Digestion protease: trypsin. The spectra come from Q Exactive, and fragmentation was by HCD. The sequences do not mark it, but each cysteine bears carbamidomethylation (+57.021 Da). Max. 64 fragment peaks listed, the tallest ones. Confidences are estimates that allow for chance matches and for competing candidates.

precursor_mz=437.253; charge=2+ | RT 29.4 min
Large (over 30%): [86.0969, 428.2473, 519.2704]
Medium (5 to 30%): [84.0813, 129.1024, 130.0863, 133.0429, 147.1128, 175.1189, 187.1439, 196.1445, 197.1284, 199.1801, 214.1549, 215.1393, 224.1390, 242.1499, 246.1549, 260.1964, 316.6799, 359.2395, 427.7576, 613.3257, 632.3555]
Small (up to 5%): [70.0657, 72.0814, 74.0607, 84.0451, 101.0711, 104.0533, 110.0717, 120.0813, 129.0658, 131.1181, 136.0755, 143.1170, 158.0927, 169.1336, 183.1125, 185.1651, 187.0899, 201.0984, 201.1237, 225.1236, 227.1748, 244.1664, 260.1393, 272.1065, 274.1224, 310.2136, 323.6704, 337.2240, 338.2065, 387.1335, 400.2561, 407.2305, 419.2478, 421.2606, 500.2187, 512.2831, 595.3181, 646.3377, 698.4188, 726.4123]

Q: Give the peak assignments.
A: 175.1189 -> y1; 246.1549 -> y2; 359.2395 -> y3; 519.2704 -> y4; 260.1393 -> y4++; 632.3555 -> y5; 316.6799 -> y5++; 242.1499 -> b2; 158.0927 -> y1-NH3; 224.1390 -> b2-H2O; 225.1236 -> b2-NH3; 337.2240 -> b3-H2O; 338.2065 -> b3-NH3; 101.0711 -> a1; 214.1549 -> a2; 428.2473 -> precursor-H2O++; 199.1801 -> int(LI-CO); 227.1748 -> int(LI); 274.1224 -> int(IC); 84.0451 -> imm(Q-NH3); 86.0969 -> imm(L/I); 133.0429 -> imm(C(cam))

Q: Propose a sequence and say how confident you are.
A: QLICLAR
Confidence: 90%
Not ruled out: QLLCLAR - 5%
I/L variants: identical fragment masses.

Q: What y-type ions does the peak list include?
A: y1, y2, y3, y4 and y5.

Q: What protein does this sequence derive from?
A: ABC-type glutathione-S-conjugate transporter (PSYICH_LOCUS5655, A0A9P0G7P5), residues 1626 to 1632; it is shared, with other genes numbering 24.

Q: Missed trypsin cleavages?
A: No.

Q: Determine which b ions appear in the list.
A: b2.